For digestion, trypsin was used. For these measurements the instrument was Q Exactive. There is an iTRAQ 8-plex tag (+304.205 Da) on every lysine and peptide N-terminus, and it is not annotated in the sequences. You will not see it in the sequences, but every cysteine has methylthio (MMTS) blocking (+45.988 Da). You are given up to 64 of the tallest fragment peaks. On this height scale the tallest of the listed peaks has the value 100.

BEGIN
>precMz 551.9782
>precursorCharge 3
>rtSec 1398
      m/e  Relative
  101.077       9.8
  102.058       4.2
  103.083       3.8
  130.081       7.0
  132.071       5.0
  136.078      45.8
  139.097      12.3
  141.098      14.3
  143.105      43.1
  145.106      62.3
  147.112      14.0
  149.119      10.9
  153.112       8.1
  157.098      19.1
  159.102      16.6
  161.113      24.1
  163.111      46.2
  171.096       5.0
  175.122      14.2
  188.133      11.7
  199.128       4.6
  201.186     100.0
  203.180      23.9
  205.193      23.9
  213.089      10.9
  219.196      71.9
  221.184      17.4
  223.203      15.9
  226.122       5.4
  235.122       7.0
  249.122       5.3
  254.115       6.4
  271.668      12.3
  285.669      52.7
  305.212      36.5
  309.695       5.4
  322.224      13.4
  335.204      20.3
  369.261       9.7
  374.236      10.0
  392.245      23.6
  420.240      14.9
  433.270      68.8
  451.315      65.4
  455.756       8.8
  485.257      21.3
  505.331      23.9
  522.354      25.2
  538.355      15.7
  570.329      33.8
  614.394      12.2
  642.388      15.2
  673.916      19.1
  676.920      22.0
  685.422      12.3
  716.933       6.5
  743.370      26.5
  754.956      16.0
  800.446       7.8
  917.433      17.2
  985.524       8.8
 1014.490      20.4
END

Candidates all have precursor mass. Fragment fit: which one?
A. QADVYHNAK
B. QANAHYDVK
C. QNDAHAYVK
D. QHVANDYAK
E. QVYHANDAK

Candidate D.

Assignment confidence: very strong
Ion assignments:
* 433.270 = b1
* 451.315 = y1
* 285.669 = b2^2+
* 136.078 = immonium Y
* 305.212 = tag ion
* 570.329 = b2
* 522.354 = y2
* 505.331 = y2-17
* 485.257 = b6^2+
* 335.204 = b3^2+
* 685.422 = y3
* 985.524 = y6
* 800.446 = y4